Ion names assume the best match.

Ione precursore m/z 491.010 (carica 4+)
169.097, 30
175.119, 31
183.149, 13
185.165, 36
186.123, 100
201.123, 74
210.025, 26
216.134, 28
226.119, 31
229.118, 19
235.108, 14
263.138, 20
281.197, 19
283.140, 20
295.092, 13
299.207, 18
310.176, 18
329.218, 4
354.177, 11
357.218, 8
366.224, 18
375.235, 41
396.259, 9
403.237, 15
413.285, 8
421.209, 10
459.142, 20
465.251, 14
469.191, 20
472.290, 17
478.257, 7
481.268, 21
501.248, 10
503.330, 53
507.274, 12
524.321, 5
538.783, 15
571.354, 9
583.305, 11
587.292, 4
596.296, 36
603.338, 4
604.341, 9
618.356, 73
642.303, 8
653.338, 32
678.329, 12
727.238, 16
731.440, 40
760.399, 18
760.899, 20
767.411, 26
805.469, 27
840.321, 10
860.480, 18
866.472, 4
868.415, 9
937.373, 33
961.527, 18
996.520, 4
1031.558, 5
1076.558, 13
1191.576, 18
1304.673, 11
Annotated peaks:
y1+: 175.119
y3+: 375.235
y4+: 503.330
y5+: 618.356
y6+: 731.440
y6++: 366.224
y7+: 860.480
y8+: 961.527
y8++: 481.268
y9+: 1076.558
y9++: 538.783
y10+: 1191.576
y10++: 596.296
y11+: 1304.673
y12+++: 478.257
y13++: 760.399
y13+++: 507.274
y15+++: 583.305
y10-H2O++: 587.292
a2+: 186.123
int(IS): 201.123
int(SK): 216.134
int(DI): 229.118
int(ISK): 329.218
y13++ isotope: 760.899
Potential peptides: {"NVDISKLDDTEIDKTVR": "99%"}
PTMs: none | Elemental formula: C82H141N23O32 | Share of listed intensity explained: 54% | Cleavages seen: 13 of 16 | Protein: Complement factor H (LOC106595673, A0ABM3CBC1) | Protein positions: 38-54 | Species: Salmo salar | Neutral mass: 1960.011 Da

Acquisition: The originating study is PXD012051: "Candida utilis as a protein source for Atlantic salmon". Sample species: Salmo salar. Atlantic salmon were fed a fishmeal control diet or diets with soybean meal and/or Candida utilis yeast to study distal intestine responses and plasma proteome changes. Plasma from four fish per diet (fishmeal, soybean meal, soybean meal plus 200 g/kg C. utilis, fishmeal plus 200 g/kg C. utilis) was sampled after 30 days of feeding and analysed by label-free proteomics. Sample details: material: blood plasma. The digestion used trypsin. For these measurements the instrument was Q Exactive.